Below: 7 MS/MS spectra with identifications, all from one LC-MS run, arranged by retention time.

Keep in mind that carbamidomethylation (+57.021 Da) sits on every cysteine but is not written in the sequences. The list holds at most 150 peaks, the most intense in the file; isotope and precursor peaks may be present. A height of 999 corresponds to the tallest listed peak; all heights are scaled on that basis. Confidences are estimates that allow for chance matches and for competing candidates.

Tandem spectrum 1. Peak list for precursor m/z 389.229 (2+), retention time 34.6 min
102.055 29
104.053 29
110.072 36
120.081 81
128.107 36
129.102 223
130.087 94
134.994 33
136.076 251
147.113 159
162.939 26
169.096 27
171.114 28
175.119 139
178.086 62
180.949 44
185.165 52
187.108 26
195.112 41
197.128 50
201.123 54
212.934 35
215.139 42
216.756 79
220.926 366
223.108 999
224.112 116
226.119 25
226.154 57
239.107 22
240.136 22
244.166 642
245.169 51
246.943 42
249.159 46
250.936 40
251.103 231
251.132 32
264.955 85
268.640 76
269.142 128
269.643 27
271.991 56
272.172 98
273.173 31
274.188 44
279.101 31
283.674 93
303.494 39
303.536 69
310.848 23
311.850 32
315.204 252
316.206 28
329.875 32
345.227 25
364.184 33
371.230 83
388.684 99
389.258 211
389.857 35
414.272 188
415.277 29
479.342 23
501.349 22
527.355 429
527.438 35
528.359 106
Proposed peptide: SYIVAPK
Match confidence: near certain, 98%
PTMs: none
Chemical formula: C37H60N8O10
Measured neutral mass: 776.443 Da
Order taken from the database: S1-Y2
Interpreted peaks: y1 = 147.113; y2 = 244.166; y3 = 315.204; y4 = 414.272; y5 = 527.355; b2 = 251.103; b3 = 364.184; y1-H2O = 129.102; y1-NH3 = 130.087; y2-H2O = 226.154; a2 = 223.108; internal AP = 169.096; internal VA = 171.114; Y immonium = 136.076; a2 M+1 = 224.112; y2 M+1 = 245.169; y3 M+1 = 316.206; y4 M+1 = 415.277; y5 M+1 = 528.359

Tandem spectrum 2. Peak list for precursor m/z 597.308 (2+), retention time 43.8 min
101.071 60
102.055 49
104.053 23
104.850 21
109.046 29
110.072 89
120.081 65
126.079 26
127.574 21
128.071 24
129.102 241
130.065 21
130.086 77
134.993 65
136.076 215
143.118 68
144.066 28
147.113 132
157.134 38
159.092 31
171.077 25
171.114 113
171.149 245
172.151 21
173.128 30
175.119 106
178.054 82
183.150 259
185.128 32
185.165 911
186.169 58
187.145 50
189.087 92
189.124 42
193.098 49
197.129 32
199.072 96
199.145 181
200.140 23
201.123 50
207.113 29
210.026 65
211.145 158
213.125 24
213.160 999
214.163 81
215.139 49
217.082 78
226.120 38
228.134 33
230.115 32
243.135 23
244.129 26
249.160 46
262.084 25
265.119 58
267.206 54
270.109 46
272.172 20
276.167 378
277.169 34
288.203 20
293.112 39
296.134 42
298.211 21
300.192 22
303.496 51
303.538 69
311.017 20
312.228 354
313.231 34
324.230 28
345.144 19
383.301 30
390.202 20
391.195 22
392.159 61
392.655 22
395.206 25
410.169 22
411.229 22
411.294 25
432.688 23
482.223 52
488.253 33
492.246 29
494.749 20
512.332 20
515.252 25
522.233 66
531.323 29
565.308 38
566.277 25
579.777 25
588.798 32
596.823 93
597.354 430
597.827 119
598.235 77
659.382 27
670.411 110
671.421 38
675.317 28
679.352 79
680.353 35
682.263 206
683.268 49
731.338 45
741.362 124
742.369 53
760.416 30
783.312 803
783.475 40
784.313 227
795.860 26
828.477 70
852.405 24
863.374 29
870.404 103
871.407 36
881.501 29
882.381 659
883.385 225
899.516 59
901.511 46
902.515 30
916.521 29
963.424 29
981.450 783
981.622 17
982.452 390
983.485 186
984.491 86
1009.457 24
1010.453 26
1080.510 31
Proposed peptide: LVVVTCMDTR
Match confidence: near certain, 99%
PTMs: only the fixed ones
Chemical formula: C49H88N14O16S2
Measured neutral mass: 1192.601 Da
Order taken from the database: none
Interpreted peaks: y1 = 175.119; y2 = 276.167; y3 = 391.195; y4 = 522.233; y5 = 682.263; y6 = 783.312; y6²⁺ = 392.159; y7 = 882.381; y8 = 981.450; y9 = 1080.510; b2 = 213.160; b3 = 312.228; b4 = 411.294; y7-H2O²⁺ = 432.688; y8-H2O²⁺ = 482.223; a2 = 185.165; a4 = 383.301; internal VV-CO = 171.149; internal VT-CO = 173.128; internal DT-CO = 189.087; internal DT-H2O = 199.072; internal VV = 199.145; internal VT = 201.123; internal DT = 217.082; internal TC = 262.084; internal VVV = 298.211; internal VVT = 300.192; M immonium = 104.053; internal VV-CO M+1 = 172.151; a2 M+1 = 186.169; b2 M+1 = 214.163; y2 M+1 = 277.169; b3 M+1 = 313.231; y5 M+1 = 683.268; y6 M+1 = 784.313; y7 M+1 = 883.385; y8 M+1 = 982.452

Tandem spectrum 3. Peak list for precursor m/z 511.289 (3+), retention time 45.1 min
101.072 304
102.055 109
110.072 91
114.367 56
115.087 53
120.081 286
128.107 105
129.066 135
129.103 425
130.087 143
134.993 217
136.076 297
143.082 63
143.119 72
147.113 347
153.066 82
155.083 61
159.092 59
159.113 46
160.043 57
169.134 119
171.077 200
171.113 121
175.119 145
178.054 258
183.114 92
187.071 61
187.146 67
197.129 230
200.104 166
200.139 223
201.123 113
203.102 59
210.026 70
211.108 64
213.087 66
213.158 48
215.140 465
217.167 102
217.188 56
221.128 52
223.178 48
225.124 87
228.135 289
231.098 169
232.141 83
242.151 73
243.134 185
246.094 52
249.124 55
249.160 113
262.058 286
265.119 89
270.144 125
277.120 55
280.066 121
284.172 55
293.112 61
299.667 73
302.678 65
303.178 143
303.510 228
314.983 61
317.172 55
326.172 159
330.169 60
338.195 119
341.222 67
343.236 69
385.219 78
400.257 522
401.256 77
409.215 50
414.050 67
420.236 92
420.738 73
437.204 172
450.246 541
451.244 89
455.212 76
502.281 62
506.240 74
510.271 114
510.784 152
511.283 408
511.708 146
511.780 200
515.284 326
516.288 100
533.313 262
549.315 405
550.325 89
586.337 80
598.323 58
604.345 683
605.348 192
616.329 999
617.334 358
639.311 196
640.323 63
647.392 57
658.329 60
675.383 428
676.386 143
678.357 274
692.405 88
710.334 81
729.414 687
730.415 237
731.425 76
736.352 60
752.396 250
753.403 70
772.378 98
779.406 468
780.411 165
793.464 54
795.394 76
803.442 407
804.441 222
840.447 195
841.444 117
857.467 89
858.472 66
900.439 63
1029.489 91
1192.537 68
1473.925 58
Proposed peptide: KLGSFAAQITDGPVK
Match confidence: near certain, 99%
PTMs: none
Chemical formula: C69H114N18O21
Measured neutral mass: 1530.845 Da
Order taken from the database: K1-F5, P13-V14
Interpreted peaks: y1 = 147.113; y3 = 343.236; y4 = 400.257; y5 = 515.284; y6 = 616.329; y7 = 729.414; y8 = 857.467; b5 = 533.313; b6 = 604.345; b6²⁺ = 302.678; b7 = 675.383; b7²⁺ = 338.195; b8 = 803.442; y1-H2O = 129.103; y1-NH3 = 130.087; y6-H2O = 598.323; y6-H2O²⁺ = 299.667; y8-NH3 = 840.447; y8-H2O²⁺ = 420.236; b6-H2O = 586.337; b9-NH3²⁺ = 450.246; a7 = 647.392; internal ITD = 330.169; Q immonium = 101.072; F immonium = 120.081; y8-H2O²⁺ M+1 = 420.738; y5 M+1 = 516.288; b6 M+1 = 605.348; y6 M+1 = 617.334; b7 M+1 = 676.386; y7 M+1 = 730.415; y7 M+2 = 731.425; b8 M+1 = 804.441; y8-NH3 M+1 = 841.444; y8 M+1 = 858.472

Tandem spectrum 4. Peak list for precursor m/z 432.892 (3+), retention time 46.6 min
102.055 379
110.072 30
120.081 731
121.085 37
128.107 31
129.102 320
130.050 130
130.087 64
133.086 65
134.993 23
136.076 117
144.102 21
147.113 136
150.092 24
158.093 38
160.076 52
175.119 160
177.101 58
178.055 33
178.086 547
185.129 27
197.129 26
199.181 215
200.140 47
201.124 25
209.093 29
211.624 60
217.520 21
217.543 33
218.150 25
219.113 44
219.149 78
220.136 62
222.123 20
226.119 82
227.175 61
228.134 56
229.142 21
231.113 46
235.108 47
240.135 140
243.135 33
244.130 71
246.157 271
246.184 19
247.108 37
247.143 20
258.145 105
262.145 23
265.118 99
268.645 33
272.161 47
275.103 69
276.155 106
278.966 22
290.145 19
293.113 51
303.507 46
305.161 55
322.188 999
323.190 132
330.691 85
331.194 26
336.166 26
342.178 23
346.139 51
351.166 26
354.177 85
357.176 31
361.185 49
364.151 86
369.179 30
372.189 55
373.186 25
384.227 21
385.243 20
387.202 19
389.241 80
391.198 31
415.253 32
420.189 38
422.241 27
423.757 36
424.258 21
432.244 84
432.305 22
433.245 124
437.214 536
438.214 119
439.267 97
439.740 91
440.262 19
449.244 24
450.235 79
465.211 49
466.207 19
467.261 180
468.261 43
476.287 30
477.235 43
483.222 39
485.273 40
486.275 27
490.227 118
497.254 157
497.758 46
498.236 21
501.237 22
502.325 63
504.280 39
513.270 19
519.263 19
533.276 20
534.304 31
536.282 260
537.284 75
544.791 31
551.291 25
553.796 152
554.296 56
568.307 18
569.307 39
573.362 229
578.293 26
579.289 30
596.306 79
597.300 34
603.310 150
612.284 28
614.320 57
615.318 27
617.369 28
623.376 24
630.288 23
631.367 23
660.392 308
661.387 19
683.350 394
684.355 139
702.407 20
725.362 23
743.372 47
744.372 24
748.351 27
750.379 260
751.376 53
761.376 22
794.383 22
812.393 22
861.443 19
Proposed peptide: EKNIEFVDFR
Match confidence: near certain, 99%
PTMs: none
Chemical formula: C59H89N15O18
Measured neutral mass: 1295.654 Da
Order taken from the database: E1-K2
Interpreted peaks: y1 = 175.119; y2 = 322.188; y3 = 437.214; y3²⁺ = 219.113; y4 = 536.282; y4²⁺ = 268.645; y5 = 683.350; y5²⁺ = 342.178; y6 = 812.393; b2 = 258.145; b3 = 372.189; b4 = 485.273; b5 = 614.320; b6 = 761.376; y1-NH3 = 158.093; y2-NH3 = 305.161; y3-NH3 = 420.189; y6-H2O = 794.383; b2-H2O = 240.135; b3-H2O = 354.177; b3-NH3²⁺ = 178.086; b4-H2O = 467.261; b5-H2O = 596.306; b6-H2O = 743.372; a1 = 102.055; internal NI-CO = 200.140; internal FV-CO = 219.149; internal NI = 228.134; internal IE = 243.135; internal FV = 247.143; internal NIE = 357.176; F immonium = 120.081; F immonium M+1 = 121.085; y2 M+1 = 323.190; y3 M+1 = 438.214; b4-H2O M+1 = 468.261; b4 M+1 = 486.275; y4 M+1 = 537.284; b5 M+1 = 615.318; y5 M+1 = 684.355; b6-H2O M+1 = 744.372

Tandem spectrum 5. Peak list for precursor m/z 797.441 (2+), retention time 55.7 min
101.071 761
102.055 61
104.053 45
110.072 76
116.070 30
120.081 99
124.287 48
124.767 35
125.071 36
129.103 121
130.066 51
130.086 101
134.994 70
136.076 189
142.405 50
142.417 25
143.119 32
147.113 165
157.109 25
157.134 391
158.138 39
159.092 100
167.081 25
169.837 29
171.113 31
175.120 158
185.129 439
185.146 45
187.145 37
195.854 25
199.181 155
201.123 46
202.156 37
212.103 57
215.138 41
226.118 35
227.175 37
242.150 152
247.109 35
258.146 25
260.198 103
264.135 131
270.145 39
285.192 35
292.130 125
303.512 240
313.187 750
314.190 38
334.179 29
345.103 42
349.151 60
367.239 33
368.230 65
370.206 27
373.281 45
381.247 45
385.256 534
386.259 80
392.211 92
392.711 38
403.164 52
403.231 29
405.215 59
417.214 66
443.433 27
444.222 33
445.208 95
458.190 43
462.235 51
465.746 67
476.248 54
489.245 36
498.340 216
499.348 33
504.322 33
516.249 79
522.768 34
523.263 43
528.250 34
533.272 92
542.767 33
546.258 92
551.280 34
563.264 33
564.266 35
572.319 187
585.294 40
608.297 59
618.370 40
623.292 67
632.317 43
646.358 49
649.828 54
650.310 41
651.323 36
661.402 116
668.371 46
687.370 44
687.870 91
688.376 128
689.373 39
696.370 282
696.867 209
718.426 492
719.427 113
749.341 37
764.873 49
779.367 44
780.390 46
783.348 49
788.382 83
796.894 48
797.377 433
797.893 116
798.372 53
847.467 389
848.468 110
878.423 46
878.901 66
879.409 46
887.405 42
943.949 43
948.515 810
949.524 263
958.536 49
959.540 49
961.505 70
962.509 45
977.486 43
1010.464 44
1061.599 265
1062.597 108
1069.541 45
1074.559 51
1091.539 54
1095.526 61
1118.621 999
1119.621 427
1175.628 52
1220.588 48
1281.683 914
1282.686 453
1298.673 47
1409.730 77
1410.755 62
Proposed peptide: ALQYGLTEGYLPLR
Match confidence: near certain, 99%
PTMs: none
Chemical formula: C74H116N18O21
Measured neutral mass: 1592.867 Da
Order taken from the database: A1-L2, P12-L13
Interpreted peaks: y1 = 175.120; y3 = 385.256; y4 = 498.340; y5 = 661.402; y6 = 718.426; y7 = 847.467; y8 = 948.515; y9 = 1061.599; y10 = 1118.621; y11 = 1281.683; y12 = 1409.730; b2 = 185.129; b3 = 313.187; b4 = 476.248; b5 = 533.272; b6 = 646.358; y1-H2O = 157.109; y3-NH3 = 368.230; y12-H2O²⁺ = 696.370; b5-NH3 = 516.249; a2 = 157.134; a3 = 285.192; internal GL-CO = 143.119; internal GL = 171.113; internal LT-CO = 187.145; internal LT = 215.138; internal LQ = 242.150; internal QY-CO = 264.135; internal QY = 292.130; internal YGL = 334.179; internal QYG = 349.151; internal LQY = 405.215; internal LQYG = 462.235; Q immonium = 101.071; E immonium = 102.055; Y immonium = 136.076; a2 M+1 = 158.138; b3 M+1 = 314.190; y3 M+1 = 386.259; y4 M+1 = 499.348; y12-H2O²⁺ M+1 = 696.867; y6 M+1 = 719.427; y7 M+1 = 848.468; y8 M+1 = 949.524; y9 M+1 = 1062.597; y10 M+1 = 1119.621; y11 M+1 = 1282.686

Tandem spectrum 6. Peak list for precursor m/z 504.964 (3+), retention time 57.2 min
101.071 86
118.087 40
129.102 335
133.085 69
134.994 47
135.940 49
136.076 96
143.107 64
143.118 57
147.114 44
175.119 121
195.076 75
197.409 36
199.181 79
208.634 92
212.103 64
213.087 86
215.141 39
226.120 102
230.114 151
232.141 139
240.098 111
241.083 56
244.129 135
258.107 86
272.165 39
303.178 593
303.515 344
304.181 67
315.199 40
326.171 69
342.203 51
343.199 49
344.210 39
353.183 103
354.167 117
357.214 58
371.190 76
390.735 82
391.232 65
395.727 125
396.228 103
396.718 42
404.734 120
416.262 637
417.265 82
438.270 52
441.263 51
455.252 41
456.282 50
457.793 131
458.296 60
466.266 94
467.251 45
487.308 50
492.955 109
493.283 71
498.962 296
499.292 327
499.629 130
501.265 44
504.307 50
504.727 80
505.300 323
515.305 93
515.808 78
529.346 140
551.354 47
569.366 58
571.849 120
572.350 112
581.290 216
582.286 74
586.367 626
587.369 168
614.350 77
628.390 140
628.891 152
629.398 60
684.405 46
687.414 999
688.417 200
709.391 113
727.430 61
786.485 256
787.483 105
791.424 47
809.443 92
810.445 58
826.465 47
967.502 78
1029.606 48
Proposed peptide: QELLDKVTGLLAGR
Match confidence: near certain, 99%
PTMs: none
Chemical formula: C66H117N19O21
Measured neutral mass: 1511.870 Da
Order taken from the database: Q1-E2
Interpreted peaks: y1 = 175.119; y2 = 232.141; y3 = 303.178; y4 = 416.262; y4²⁺ = 208.634; y5 = 529.346; y6 = 586.367; y7 = 687.414; y7²⁺ = 344.210; y8 = 786.485; y9²⁺ = 457.793; y10 = 1029.606; y10²⁺ = 515.305; y11²⁺ = 571.849; y12²⁺ = 628.390; b2 = 258.107; b3 = 371.190; b7 = 826.465; y13-NH3²⁺ = 684.405; b2-H2O = 240.098; b2-NH3 = 241.083; b3-H2O = 353.183; b3-NH3 = 354.167; b4-H2O = 466.266; b4-NH3 = 467.251; b5-H2O = 581.290; b6-H2O = 709.391; b7-NH3 = 809.443; b7-H2O²⁺ = 404.734; b8-H2O²⁺ = 455.252; b9-NH3 = 967.502; a1 = 101.071; a2 = 230.114; a3 = 343.199; parent-H2O³⁺ = 498.962; parent-NH3³⁺ = 499.292; internal DK = 244.129; internal LLD = 342.203; internal LDK = 357.214; internal LDKV = 456.282; y3 M+1 = 304.181; y4 M+1 = 417.265; y9²⁺ M+1 = 458.296; parent-NH3³⁺ M+1 = 499.629; y10²⁺ M+1 = 515.808; y11²⁺ M+1 = 572.350; y6 M+1 = 587.369; y12²⁺ M+1 = 628.891; y12²⁺ M+2 = 629.398; y7 M+1 = 688.417; y8 M+1 = 787.483; b7-NH3 M+1 = 810.445

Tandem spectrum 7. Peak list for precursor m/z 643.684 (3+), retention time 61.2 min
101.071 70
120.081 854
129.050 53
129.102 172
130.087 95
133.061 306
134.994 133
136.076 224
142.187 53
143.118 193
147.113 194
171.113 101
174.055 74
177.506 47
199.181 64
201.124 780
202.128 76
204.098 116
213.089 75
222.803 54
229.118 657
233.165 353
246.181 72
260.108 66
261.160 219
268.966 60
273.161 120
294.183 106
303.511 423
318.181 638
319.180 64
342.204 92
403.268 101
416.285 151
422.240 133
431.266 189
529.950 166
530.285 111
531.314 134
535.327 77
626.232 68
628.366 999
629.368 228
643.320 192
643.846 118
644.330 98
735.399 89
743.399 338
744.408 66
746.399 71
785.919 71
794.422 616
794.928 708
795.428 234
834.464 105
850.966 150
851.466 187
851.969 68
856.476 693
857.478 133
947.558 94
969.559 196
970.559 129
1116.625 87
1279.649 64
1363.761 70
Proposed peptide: DILPDNDKALVEAIGAFK
Match confidence: near certain, 99%
PTMs: none
Chemical formula: C87H141N21O28
Measured neutral mass: 1928.030 Da
Order taken from the database: D1-I2, P4-A9, E12-A13, G15-A16
Interpreted peaks: y1 = 147.113; y2 = 294.183; y4 = 422.240; y5 = 535.327; y7 = 735.399; y8 = 834.464; y9 = 947.558; y15²⁺ = 794.422; y15³⁺ = 529.950; y16²⁺ = 850.966; b2 = 229.118; b3 = 342.204; y1-H2O = 129.102; y1-NH3 = 130.087; y15-NH3²⁺ = 785.919; a2 = 201.124; F immonium = 120.081; a2 M+1 = 202.128; y15³⁺ M+1 = 530.285; y15²⁺ M+1 = 794.928; y15²⁺ M+2 = 795.428; y16²⁺ M+1 = 851.466; y16²⁺ M+2 = 851.969
Probable second peptide in the scan: GLFIIDPDGVLK [z=2] - b2 = 171.113; b3 = 318.181; y4 = 416.285; b4 = 431.266; y5 = 531.314; y6 = 628.366; y7 = 743.399; y8 = 856.476; y9 = 969.559; y10 = 1116.625

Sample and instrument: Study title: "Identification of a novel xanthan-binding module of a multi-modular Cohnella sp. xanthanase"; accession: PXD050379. The sample comes from Cohnella sp. Sample conditions: strain: 56 VKM B-36720; genome: JAZDQE000000000; material: culture supernatant (secretome); extract: in-gel tryptic digest. The digesting enzyme was trypsin. Spectra were recorded on Q Exactive HF using HCD fragmentation.